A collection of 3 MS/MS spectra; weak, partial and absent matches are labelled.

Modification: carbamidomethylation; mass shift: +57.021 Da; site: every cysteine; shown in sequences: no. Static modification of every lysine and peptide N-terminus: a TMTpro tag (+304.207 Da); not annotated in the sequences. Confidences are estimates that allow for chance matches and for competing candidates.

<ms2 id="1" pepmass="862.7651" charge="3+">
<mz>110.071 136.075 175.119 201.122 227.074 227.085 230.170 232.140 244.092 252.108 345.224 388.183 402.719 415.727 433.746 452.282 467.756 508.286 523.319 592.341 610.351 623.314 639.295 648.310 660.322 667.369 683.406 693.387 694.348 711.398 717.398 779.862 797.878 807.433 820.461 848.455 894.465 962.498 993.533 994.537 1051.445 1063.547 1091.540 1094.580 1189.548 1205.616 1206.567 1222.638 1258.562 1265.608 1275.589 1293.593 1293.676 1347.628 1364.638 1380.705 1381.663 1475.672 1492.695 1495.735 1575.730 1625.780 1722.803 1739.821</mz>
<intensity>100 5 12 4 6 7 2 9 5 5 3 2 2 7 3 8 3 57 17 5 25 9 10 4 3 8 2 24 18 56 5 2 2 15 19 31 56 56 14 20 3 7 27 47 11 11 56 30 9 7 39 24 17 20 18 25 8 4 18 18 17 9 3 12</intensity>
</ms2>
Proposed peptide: no confident match
Observed mass: 2585.273 Da

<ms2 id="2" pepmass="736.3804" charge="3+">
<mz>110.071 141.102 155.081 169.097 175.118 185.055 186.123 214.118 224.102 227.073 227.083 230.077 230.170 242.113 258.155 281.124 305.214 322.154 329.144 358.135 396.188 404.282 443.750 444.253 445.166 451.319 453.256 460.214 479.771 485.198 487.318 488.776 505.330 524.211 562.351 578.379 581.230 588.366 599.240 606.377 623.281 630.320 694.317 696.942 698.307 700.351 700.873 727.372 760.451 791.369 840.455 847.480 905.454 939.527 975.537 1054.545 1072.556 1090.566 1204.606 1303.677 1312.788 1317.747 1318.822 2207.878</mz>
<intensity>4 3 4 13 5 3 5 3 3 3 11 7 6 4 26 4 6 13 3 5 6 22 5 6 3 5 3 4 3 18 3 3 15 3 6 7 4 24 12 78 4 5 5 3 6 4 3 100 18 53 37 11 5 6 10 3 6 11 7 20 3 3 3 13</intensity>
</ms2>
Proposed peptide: VTTP(ox)GAGADNVLPAVSDM(ox)R
Match probability: 0.35
Observed mass: 2206.119 Da
Peak assignments: 141.102: internal PA-CO, 169.097: internal PA, 175.118: y1, 186.123: internal NV-CO, 214.118: internal NV, 230.077: internal DN, 242.113: internal P(ox)GA, 258.155: y2-CH4SO, 305.214: whole tag, 322.154: y2, 329.144: internal DNV, 358.135: internal GADN, 396.188: y7++, 404.282: b1, 460.214: y4-CH4SO, 485.198: internal P(ox)GAGAD, 487.318: b2-H2O, 505.330: b2, 524.211: y4, 578.379: a3, 588.366: b3-H2O, 606.377: b3, 623.281: y5, 630.320: y6-CH4SO, 694.317: y6, 727.372: y7-CH4SO, 791.369: y7, 840.455: y8-CH4SO, 847.480: b6, 939.527: y9-CH4SO, 975.537: b8, 1072.556: b9-H2O, 1090.566: b9, 1204.606: b10, 1303.677: b11

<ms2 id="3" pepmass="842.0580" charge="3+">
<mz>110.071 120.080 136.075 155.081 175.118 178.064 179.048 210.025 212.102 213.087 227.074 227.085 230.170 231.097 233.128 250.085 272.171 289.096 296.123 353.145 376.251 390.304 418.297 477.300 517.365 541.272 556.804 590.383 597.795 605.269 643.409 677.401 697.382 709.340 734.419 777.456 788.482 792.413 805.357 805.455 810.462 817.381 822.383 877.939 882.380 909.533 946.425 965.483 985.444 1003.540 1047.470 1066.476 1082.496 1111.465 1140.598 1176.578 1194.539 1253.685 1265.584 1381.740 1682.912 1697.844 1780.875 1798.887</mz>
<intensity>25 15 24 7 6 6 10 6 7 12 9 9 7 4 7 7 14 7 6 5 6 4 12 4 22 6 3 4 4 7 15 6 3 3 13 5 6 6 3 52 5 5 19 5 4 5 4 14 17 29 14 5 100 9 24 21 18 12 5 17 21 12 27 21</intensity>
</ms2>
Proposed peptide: LVCGACQTAFTEFEGM(ox)EPR as its M+1 isotope
Match probability: 0.99
Modified residues: oxidation on M16
Elemental formula: C101[13C]7H168N26[15N]2O35S3
Monoisotopic mass: 2522.1565 Da
Cleavages seen: 10 of 18
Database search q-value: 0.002
Observed mass: 2523.152 Da (M+1 peak)
Peak assignments: 120.080: imm F, 175.118: y1, 272.171: y2, 289.096: internal CGA, 390.304: a1, 418.297: b1, 517.365: b2, 541.272: y5-CH4SO, 605.269: y5, 677.401: b3, 734.419: b4, 777.456: a5, 805.455: b5, 817.381: y7-CH4SO, 946.425: y8-CH4SO, 965.483: b6, 1047.470: y9-CH4SO, 1111.465: y9, 1176.578: b8-H2O, 1194.539: y10-CH4SO, 1265.584: y11-CH4SO

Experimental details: Digestion was done with trypsin. Measurements were performed with Orbitrap Exploris 480 as the instrument. These are deconvoluted peaks, so an ion of higher charge, the precursor included, can appear at its 1+ m/z.